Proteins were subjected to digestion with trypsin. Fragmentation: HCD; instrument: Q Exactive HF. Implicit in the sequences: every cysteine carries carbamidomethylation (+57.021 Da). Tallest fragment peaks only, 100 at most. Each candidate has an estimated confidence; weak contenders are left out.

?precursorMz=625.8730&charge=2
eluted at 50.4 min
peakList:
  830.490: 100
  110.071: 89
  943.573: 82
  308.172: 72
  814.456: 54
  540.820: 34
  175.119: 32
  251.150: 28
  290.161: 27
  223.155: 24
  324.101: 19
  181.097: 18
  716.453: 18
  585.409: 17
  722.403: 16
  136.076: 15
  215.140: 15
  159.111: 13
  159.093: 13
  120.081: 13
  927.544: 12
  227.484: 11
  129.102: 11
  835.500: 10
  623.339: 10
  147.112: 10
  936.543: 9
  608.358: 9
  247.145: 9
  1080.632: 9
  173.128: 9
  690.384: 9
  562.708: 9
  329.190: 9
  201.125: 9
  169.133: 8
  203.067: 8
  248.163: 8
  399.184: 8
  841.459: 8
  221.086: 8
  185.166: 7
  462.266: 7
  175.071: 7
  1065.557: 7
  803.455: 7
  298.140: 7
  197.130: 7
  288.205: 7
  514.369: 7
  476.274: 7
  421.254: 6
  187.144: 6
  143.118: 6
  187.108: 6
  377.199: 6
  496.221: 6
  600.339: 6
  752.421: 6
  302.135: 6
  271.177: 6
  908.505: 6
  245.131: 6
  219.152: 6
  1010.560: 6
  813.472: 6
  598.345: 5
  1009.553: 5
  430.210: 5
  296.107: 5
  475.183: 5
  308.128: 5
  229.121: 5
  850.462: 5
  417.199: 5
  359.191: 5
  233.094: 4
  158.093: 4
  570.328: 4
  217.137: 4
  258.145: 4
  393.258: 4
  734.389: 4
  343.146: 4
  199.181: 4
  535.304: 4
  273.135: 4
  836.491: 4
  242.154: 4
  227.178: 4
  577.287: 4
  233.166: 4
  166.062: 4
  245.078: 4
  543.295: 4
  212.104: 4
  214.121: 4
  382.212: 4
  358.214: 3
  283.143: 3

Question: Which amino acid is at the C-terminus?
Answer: Arginine, symbol R.

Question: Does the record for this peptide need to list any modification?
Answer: No modification to report.

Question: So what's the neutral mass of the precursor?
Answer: The m/z less the proton mass (1.00728), all multiplied by 2, is 1249.731 Da.

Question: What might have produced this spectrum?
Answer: GLHLNMALILR - almost certain, 99%

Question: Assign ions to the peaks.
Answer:
- imm H, 110.071
- a_2, 143.118
- y_1-NH3, 158.093
- y_1, 175.119
- internal LH-CO, 223.155
- internal LH, 251.150
- y_2-NH3, 271.177
- y_2, 288.205
- b_3-H2O, 290.161
- b_3, 308.172
- a_4, 393.258
- b_4, 421.254
- internal LNMA, 430.210
- y_4, 514.369
- b_5, 535.304
- y_9^2, 540.820
- y_5, 585.409
- y_6, 716.453
- y_7-NH3, 813.472
- y_7, 830.490
- b_8, 850.462
- y_8, 943.573
- y_9, 1080.632

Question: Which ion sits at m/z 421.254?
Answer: Ion b_4 is the peak at m/z 421.254: the first 4 residues (GLHL), charge 1+.

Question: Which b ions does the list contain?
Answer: b3, b4, b5 and b8.

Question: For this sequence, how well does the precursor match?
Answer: m/z (calc) = 625.8737; error = -1.2 ppm.

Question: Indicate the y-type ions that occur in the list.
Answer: y1, y2, y4, y5, y6, y7, y8 and y9.